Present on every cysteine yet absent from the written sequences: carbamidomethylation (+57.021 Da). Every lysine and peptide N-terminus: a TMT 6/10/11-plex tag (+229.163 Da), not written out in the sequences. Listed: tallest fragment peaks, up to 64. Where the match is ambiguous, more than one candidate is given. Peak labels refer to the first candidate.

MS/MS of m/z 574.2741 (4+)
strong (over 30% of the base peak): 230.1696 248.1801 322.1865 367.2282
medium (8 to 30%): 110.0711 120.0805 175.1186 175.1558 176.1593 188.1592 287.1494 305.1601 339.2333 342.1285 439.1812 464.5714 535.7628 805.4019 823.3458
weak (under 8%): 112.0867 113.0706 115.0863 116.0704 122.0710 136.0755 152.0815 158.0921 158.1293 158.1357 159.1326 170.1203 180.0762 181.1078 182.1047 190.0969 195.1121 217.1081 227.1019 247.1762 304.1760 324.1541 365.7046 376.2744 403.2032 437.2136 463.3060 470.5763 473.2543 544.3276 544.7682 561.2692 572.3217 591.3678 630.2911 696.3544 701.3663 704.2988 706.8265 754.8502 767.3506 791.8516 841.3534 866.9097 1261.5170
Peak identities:
mz,ion
175.1186,y(1)
696.3544,y(5)
439.1812,y(6)++
367.2282,b(1)
158.0921,y(1)-NH3
866.9097,y(15)-H3PO4++
339.2333,a(1)
110.0711,immonium H
112.0867,immonium R-NH3
230.1696,cleaved tag
Best match: HPASEAEIQPQT[Phospho]QVT[Phospho]LR [0.75]; or HPAS[Phospho]EAEIQPQTQVT[Phospho]LR [0.05]; or HPAS[Phospho]EAEIQPQT[Phospho]QVTLR [0.05]
The doubt is over which residue is modified.
Protein: Inactive tyrosine-protein kinase 7 (PTK7, Q13308)
Protein's organism: Homo sapiens

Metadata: The sample was sourced from Homo sapiens. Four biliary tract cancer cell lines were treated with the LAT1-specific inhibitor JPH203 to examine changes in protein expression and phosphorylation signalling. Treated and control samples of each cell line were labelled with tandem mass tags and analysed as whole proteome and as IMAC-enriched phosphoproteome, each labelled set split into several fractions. The sample: strain: KKU-100; material: biliary tract cancer cells; extract: IMAC phosphopeptide enrichment. Proteolytic enzyme: trypsin. Instrument for these spectra: Q Exactive.